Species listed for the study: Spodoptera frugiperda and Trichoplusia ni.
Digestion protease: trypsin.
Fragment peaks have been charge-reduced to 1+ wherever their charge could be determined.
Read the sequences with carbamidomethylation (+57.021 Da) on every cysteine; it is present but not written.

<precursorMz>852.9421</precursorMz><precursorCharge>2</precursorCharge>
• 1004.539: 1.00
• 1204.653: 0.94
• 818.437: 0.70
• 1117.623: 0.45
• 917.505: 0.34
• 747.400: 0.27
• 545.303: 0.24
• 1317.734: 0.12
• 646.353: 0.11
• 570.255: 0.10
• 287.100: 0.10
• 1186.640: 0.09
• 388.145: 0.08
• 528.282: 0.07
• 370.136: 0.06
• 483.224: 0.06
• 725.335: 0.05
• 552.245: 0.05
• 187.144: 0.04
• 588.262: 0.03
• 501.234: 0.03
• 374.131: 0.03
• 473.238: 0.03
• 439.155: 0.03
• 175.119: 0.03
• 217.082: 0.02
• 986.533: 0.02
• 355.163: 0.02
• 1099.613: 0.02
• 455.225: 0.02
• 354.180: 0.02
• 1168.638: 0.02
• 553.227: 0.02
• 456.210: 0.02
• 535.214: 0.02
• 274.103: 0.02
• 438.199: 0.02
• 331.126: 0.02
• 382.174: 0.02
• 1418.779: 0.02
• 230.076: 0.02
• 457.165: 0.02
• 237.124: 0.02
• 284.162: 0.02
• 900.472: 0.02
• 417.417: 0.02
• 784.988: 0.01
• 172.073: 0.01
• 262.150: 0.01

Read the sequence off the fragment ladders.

The precursor at m/z 852.9421 with charge 2+ has a neutral mass of 1703.870 Da.

Beginning at water plus a proton (19.018), read the y ions from the C-terminus:
y1 175.119: +156.101 = R
y2 262.150: +87.031 = S
y? 545.303: +283.153 = an unread stretch
y? 646.353: +101.050 = T
y? 747.400: +101.047 = T
y? 818.437: +71.037 = A
y? 917.505: +99.068 = V
y? 1004.539: +87.034 = S
y? 1117.623: +113.084 = L/I
y? 1204.653: +87.030 = S
y? 1317.734: +113.081 = L/I
y? 1418.779: +101.045 = T
End of the y ladder to MH+: 286.10 = an unread stretch

b ions read from the N-terminal end; the starting point is a proton (1.007):
b? 172.073: +171.066 = a gap, perhaps G + N
b? 287.100: +115.027 = D
b? 388.145: +101.045 = T
b? 501.234: +113.089 = L/I
b? 588.262: +87.028 = S

So far the sequence reads [gap 171.066]DTLSLSVATT[gap 283.153]SR, with masses in place of the unread parts. L = Leu or Ile.

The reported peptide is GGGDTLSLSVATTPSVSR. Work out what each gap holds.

- GGG: calculated 171.064, observed 171.066
- PSV: calculated 283.153, observed 283.153
Calculated mass 1703.869 Da; observed 1703.870 Da.

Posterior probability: 0.99
What each peak is: 172.073 is b3+, 175.119 is y1+, 217.082 is internal-DT, 230.076 is internal-GGD, 262.150 is y2+, 274.103 is internal-GDT, 284.162 is internal-PSV, 287.100 is b4+, 331.126 is internal-GGDT, 370.136 is b5-H2O+, 388.145 is b5+, 473.238 is a6+, 483.224 is b6-H2O+, 501.234 is b6+, 528.282 is y5-NH3+, 545.303 is y5+, 570.255 is b7-H2O+, 588.262 is b7+, 646.353 is y6+, 747.400 is y7+, 818.437 is y8+, 900.472 is y9-NH3+, 917.505 is y9+, 986.533 is y10-H2O+, 1004.539 is y10+, 1099.613 is y11-H2O+, 1117.623 is y11+, 1186.640 is y12-H2O+, 1204.653 is y12+, 1317.734 is y13+, 1418.779 is y14+